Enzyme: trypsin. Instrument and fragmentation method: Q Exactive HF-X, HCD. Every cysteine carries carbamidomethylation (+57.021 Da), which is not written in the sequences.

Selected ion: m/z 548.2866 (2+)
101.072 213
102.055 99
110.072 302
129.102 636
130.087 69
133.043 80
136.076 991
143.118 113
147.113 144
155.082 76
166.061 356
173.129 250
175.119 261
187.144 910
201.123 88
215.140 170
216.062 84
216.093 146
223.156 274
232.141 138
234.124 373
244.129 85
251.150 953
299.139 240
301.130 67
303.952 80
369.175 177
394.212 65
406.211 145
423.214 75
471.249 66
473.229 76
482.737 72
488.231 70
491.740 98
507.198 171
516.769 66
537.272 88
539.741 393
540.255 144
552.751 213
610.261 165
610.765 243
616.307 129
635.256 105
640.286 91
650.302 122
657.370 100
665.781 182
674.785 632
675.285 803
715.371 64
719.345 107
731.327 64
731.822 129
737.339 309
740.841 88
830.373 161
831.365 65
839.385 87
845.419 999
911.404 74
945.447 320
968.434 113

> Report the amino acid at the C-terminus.
Lysine, K.

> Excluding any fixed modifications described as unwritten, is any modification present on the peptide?
No, none to report.

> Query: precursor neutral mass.
That works out to 1094.559 Da: (m/z − 1.00728) × 2.

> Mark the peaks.
147.113 = y1 +K, 406.211 = y3 +CV, 845.419 = y7, 423.214 = y7++, 491.740 = y8++ +H, 251.150 = b2 +LH, 129.102 = y1-H2O, 130.087 = y1-NH3, 616.307 = y5-H2O, 482.737 = y8-H2O++, 223.156 = a2, 102.055 = imm(E), 110.072 = imm(H), 133.043 = imm(C(cam))

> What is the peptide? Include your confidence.
LHPNEVCVK (secure)

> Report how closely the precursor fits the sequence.
Calculated m/z 548.2844 implies an error of +4.0 ppm.

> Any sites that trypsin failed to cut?
No missed sites.

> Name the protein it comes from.
Kallikrein 1-related peptidase b22 (Klk1b22, P15948), residues 176 to 184.

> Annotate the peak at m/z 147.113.
m/z 147.113 = y1; the last residue (K), charge 1+.